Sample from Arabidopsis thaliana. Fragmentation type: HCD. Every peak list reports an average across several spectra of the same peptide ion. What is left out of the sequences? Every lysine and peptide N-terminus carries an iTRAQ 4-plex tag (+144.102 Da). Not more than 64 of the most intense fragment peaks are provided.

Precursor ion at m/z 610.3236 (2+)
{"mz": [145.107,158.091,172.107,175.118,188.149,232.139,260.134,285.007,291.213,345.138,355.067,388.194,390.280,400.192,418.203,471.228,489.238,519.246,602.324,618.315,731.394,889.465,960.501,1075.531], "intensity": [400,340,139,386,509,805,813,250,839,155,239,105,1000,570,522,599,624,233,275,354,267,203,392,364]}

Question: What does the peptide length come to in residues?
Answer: Its length is 11 residues.

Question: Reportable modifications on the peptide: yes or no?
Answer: No, none.

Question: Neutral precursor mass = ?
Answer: 1218.633 Da, i.e. (m/z − 1.00728) × 2.

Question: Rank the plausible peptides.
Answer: DASAIVTGEGR [firm]

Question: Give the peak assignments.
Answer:
145.107  cleaved tag
158.091  y1-NH3
175.118  y1
232.139  y2
260.134  b1
345.138  int. TGEG
400.192  b3-H2O
418.203  b3
471.228  b4-H2O
489.238  b4
519.246  y5
602.324  b5
618.315  y6
731.394  y7
889.465  y9
960.501  y10

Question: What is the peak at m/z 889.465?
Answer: m/z 889.465 is identified as y9, representing the last 9 residues (SAIVTGEGR), charge 1+.